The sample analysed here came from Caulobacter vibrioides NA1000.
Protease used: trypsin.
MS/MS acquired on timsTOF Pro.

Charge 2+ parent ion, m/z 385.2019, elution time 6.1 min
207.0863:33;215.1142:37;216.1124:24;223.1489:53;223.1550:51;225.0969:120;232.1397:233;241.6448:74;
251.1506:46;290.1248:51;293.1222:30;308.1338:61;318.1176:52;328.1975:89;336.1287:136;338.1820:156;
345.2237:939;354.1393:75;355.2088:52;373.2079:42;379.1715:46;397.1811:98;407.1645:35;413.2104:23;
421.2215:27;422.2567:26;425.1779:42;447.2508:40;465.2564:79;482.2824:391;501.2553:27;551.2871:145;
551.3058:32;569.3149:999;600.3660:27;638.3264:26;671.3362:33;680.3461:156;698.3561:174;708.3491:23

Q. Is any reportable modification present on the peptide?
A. None to report.

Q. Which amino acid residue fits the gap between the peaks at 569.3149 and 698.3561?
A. Between the peaks lies a gap of 129.0412, matching glutamate (E), for which the residue mass is 129.0426.

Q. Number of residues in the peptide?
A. Peptide length = 7 residues.

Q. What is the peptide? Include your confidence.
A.
* AESHIGR (prob. 0.99)

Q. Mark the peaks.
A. y5 = 569.3149 | y3 = 345.2237 | y4 = 482.2824 | y2 = 232.1397 | y6 = 698.3561 | y6-H2O = 680.3461 | internal SHI = 338.1820 | internal ESH-H2O = 336.1287 | internal SH = 225.0969 | a4 = 397.1811 | y3-NH3 = 328.1975 | y4-NH3 = 465.2564 | internal ESH = 354.1393 | y4^2+ = 241.6448 | internal HI-CO = 223.1550 | internal HI = 251.1506 | b4 = 425.1779 | y2-NH3 = 215.1142 | b4-H2O = 407.1645 | internal SH-H2O = 207.0863 | y5-H2O = 551.3058

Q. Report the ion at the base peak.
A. m/z 569.3149 is assigned as y5, that is, the last 5 residues (SHIGR), charge 1+.